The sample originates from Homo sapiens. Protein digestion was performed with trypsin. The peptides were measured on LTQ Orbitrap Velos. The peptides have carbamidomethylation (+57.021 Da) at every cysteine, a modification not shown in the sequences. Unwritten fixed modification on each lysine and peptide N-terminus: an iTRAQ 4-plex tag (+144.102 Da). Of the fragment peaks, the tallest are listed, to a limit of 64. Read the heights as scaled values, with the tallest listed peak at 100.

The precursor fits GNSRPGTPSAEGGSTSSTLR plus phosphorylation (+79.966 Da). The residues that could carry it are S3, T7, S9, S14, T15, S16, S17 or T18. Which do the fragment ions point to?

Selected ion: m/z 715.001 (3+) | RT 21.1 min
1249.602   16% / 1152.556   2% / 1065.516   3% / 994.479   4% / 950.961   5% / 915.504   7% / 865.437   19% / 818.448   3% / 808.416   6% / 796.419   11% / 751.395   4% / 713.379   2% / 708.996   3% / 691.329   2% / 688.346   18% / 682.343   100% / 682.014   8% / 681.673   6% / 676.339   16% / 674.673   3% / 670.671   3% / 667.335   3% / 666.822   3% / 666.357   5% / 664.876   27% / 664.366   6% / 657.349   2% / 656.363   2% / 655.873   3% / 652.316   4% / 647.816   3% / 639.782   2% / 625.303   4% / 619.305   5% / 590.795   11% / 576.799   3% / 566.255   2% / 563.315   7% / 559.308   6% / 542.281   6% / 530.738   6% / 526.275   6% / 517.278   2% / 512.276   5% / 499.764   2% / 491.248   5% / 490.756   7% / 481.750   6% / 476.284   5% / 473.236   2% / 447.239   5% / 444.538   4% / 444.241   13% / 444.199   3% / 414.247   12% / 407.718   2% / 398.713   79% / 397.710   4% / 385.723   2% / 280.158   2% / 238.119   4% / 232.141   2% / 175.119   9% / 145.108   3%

The observation of y13++ at 625.303, y12 at 1152.556 and y13 at 1249.602 is consistent with T7 and inconsistent with S9. The site that agrees with b4++ at 280.158, b4 at 559.308 and b6 at 713.379 is T7 and not S3. Putting the modification on T7 matches y13++ at 625.303, y8 at 808.416 and y13 at 1249.602; putting it on S14 does not. The modification lies on T7, hence GNSRPGT(+79.97)PSAEGGSTSSTLR.

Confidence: very strong
Fragment assignments: precursor-H3PO4+++ = 682.343, b7-H3PO4++ = 398.713, y9 = 865.437, y13 = 1249.602, b11-H3PO4++ = 590.795, b7-H3PO4 = 796.419, y1 = 175.119, b9-H3PO4++ = 490.756, y5 = 563.315, y6 = 664.366, y8 = 808.416, b10-H3PO4++ = 526.275, b4 = 559.308, b9-H2O++ = 530.738, b4-NH3 = 542.281, b8-H3PO4++ = 447.239, b12-H3PO4++ = 619.305, y4 = 476.284, y13++ = 625.303, y10 = 994.479, y7 = 751.395, precursor-H2O+++ = 708.996, whole tag = 145.108, y14-H3PO4++ = 666.822, y14-H3PO4++ isotope = 667.335, y11 = 1065.516, b13-H3PO4++ = 647.816, b6 = 713.379, b4++ = 280.158, b5 = 656.363, y12 = 1152.556, b10-H2O++ = 566.255, b14-H3PO4++ = 691.329, b11++ = 639.782